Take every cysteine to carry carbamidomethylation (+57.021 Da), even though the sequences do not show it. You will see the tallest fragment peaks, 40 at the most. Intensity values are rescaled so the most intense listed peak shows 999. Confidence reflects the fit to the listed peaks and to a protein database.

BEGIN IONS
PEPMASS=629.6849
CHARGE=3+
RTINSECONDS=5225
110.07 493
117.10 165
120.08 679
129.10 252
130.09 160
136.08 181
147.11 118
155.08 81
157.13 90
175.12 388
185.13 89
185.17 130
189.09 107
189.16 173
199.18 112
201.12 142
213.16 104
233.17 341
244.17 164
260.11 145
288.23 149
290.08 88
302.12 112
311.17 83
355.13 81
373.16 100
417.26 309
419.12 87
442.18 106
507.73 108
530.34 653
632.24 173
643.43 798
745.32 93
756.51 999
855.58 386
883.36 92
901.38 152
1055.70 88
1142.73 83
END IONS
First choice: VCEENLSSLVLLLK(gg)R - 99%
Precursor error: +1.8 ppm
Matched intensity: 54%
Backbone bonds with an ion: 10 of 14
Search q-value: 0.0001
Residues the ladder does not order: V1-C2, E3-N5, S8-L9
Labelled peaks:
175.12 y1
417.26 y2
530.34 y3
643.43 y4
756.51 y5
855.58 y6
1055.70 y8
1142.73 y9
260.11 b2
632.24 b5
745.32 b6
901.38 b8-18
185.17 int LV-28
201.12 int LS
213.16 int LV
290.08 int CE
419.12 int CEE

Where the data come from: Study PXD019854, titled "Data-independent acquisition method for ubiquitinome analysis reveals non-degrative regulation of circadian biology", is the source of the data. The sample under study is from Homo sapiens. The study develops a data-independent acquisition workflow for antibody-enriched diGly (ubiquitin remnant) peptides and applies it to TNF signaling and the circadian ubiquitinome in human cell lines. Sample details: strain: U2OS; material: cells; treatment: MG132 (proteasome inhibitor); dose: 10 µM; time: 4 h; medium: DMEM with 10% fetal bovine serum; extract: diGly (K-ε-GG) antibody enrichment; fraction: pool P1. Proteins were cut into peptides with trypsin. These are HCD spectra acquired on Q Exactive.